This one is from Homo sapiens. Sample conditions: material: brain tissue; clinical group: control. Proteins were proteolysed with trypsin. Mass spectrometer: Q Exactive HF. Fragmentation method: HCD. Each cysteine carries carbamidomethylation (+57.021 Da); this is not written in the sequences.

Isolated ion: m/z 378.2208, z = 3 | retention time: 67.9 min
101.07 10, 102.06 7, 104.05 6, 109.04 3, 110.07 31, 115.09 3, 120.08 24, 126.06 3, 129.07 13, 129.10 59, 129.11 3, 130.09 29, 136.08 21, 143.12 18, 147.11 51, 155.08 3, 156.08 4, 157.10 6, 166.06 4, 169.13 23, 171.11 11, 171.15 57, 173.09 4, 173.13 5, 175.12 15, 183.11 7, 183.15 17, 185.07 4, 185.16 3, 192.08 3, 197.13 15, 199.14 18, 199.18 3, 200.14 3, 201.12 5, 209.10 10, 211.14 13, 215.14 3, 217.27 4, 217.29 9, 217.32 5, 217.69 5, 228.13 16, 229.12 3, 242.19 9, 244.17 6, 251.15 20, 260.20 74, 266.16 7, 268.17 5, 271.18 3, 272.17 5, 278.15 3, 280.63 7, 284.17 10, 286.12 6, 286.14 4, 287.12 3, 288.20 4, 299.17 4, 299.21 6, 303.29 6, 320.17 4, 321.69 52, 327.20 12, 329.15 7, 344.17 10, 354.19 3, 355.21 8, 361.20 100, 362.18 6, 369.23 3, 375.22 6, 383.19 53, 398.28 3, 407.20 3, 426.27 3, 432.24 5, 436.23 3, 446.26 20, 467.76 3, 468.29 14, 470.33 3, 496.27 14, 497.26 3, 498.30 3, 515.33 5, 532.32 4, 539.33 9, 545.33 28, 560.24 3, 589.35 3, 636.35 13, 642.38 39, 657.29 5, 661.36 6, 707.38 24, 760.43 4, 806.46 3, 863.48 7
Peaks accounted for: {"147.11": "y1 +K", "284.17": "y2 +H", "355.21": "y3 +A", "468.29": "y4 +L", "539.33": "y5 +A", "636.35": "y6 +N[-17.0265]", "707.38": "y7 +A", "354.19": "y7^2", "863.48": "y9 +GV", "432.24": "y9^2", "467.76": "y10^2 +A", "199.14": "b2 +VV", "327.20": "b4 +AG", "426.27": "b5 +V", "129.10": "y1-H2O", "130.09": "y1-NH3", "266.16": "y2-H2O", "760.43": "b9-H2O", "171.15": "a2", "242.19": "a3", "299.21": "a4", "228.13": "VAG internal", "299.17": "AGVA internal", "110.07": "immonium H"}
Candidates:
  VVAGVAN[-17.0265]ALAHK	0.75